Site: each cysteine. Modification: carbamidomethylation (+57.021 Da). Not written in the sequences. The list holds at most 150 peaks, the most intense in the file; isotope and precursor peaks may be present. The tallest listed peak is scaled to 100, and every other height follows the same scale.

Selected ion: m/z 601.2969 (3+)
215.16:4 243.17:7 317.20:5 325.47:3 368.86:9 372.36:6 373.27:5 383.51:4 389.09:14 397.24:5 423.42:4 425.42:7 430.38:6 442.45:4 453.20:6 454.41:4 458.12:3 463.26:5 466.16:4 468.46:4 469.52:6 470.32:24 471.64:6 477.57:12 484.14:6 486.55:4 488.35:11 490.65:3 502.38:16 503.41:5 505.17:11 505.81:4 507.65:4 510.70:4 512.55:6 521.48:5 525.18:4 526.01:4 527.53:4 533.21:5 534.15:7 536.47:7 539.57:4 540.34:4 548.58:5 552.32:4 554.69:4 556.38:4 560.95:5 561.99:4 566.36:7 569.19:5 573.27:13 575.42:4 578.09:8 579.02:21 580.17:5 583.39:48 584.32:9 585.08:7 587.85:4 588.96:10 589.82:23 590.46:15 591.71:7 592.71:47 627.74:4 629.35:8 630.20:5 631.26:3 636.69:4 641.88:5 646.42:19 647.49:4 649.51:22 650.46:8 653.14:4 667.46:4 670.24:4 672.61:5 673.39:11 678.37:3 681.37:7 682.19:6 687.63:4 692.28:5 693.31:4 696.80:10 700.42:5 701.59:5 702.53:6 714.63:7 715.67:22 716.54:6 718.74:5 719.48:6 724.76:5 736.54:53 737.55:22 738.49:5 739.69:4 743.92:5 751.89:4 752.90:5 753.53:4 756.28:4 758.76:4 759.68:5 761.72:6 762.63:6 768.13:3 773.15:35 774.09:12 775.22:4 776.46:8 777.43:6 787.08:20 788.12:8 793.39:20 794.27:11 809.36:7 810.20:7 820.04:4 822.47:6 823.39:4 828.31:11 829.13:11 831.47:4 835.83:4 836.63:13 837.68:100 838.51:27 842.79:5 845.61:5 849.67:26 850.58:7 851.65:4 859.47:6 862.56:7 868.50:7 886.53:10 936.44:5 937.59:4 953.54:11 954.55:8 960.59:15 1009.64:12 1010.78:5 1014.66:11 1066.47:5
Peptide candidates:
- KEDCLFCLSFLNKK (very high, 99%)
PTMs: only the fixed ones; Molecular formula: C80H128N20O23S2; Calculated monoisotopic mass: 1800.8903 Da; Matched intensity: 34%; Bond coverage: 9 of 13; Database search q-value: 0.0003; Protein match: Replication initiation control protein YabA (yabA, P37542); Species: Bacillus subtilis; Order taken from the database: C4-L5, L11-K14
Peak identities:
502.38: y4
649.51: y5 +F
736.54: y6 +S
368.86: y6^2+
849.67: y7 +L
1009.64: y8 +C
579.02: y9^2+ +F
715.67: y11^2+ +CL
773.15: y12^2+ +D
837.68: y13^2+ +E
646.42: b5
793.39: b6 +F
953.54: b7 +C
1066.47: b8 +L
477.57: b7^2+ or y11^3+
503.41: y4 isotope
647.49: b5 isotope
650.46: y5 isotope
737.55: y6 isotope
794.27: b6 isotope
850.58: y7 isotope
954.55: b7 isotope
1010.78: y8 isotope

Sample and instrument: The biological material was derived from Bacillus subtilis subsp. subtilis str. 168. Peptides were generated by digestion with trypsin. Fragmentation | CID. Fragments were measured at unit resolution, so match them within 0.5 m/z.